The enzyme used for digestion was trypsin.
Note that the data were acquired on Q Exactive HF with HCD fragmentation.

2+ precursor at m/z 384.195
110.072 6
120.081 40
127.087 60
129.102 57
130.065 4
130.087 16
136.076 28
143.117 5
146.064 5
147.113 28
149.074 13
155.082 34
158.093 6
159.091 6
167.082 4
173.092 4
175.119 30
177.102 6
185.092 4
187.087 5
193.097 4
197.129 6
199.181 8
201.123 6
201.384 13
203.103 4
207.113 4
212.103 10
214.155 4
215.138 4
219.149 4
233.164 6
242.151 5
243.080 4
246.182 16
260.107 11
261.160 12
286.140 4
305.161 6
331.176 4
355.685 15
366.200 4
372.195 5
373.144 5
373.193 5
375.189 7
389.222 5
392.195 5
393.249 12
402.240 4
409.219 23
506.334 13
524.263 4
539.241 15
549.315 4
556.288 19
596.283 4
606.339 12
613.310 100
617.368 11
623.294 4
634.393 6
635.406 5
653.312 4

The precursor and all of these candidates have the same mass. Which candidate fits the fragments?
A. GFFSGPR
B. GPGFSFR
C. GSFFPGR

Result: B, GPGFSFR. Ion types: b and y; matched: 2 for A, 7 for B and 2 for C.

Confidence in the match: 98%
Explained peaks: 175.119 y1 | 409.219 y3 | 556.288 y4 | 613.310 y5 | 355.685 y6 2+ | 155.082 b2 | 212.103 b3 | 158.093 y1-NH3 | 305.161 y2-NH3 | 392.195 y3-NH3 | 596.283 y5-NH3 | 127.087 a2 | 375.189 precursor-H2O 2+ | 120.081 imm(F)